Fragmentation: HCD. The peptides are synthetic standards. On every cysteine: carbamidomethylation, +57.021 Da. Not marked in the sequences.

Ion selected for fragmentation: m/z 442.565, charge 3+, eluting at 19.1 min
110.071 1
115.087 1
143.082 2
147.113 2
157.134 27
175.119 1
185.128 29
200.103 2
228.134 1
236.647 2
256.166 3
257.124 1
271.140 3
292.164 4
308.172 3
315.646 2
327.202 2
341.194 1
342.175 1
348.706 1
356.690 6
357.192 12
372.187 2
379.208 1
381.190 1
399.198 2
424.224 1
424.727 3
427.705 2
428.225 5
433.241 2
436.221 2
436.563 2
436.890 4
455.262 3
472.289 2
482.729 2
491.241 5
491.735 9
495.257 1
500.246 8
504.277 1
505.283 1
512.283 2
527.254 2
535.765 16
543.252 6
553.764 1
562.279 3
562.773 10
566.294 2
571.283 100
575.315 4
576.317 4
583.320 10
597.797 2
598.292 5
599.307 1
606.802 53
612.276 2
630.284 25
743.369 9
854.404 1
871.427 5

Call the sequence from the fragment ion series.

Since the precursor at m/z 442.565 has charge 3+, its neutral mass is 1324.673 Da.

For the y series, read from the C-terminus and start from water plus a proton (19.018):
y1 147.113: +128.095 = K
y3 341.194: +194.081 = tentatively G + H, order unknown
y4 428.225: +87.031 = S
y5 543.252: +115.027 = D
y6 630.284: +87.032 = S
y7 743.369: +113.085 = L/I
y8 871.427: +128.058 = Q
Interval from the last y ion to the full peptide (MH+): 454.25 = an open gap

Start at 1.007 (a proton) and follow the b series from the N-terminus:
b2 185.128: +184.121 = tentatively A + L/I, order unknown
b3 256.166: +71.038 = A
b4 327.202: +71.036 = A
b5 455.262: +128.060 = Q
b6 583.320: +128.058 = Q

These steps get as far as [184.121]AAQQLSDS[194.081]K, leaving the gaps open. Mass does not tell L from I, so L stands for either.

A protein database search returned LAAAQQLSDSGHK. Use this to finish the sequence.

Gap 184.121 -> LA (184.121)
Gap 194.081 -> GH (194.080)
Calculated mass 1324.674 Da; observed 1324.673 Da.

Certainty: 99%
Annotated peaks:
imm H 110.07
internal AA-CO 115.09
internal AA 143.08
y1 147.11
a2 157.13
b2 185.13
internal AQ 200.10
b3 256.17
internal QQ 257.12
internal AAQ 271.14
y6++ 315.65
b4 327.20
y3 341.19
internal AAAQ 342.18
y7++ 372.19
y11+++ 381.19
internal AAQQ 399.20
y8-NH3++ 427.71
y4 428.23
y8++ 436.22
parent-H2O+++ 436.56
parent-NH3+++ 436.89
b5 455.26
y9-H2O++ 491.24
y9-NH3++ 491.74
y9++ 500.25
y10-NH3++ 527.25
y10++ 535.77
y5 543.25
y11-H2O++ 562.28
y11-NH3++ 562.77
b6-NH3 566.29
y11++ 571.28
b6 583.32
y12-H2O++ 597.80
y12-NH3++ 598.29
y12++ 606.80
y6-H2O 612.28
y6 630.28
y7 743.37
y8-NH3 854.40
y8 871.43
Likely interfering peptide: GLHAITDR/2 at m/z 441.74, with y1 175.12, b3 308.17, b4 379.21, y4 504.28, y5 575.32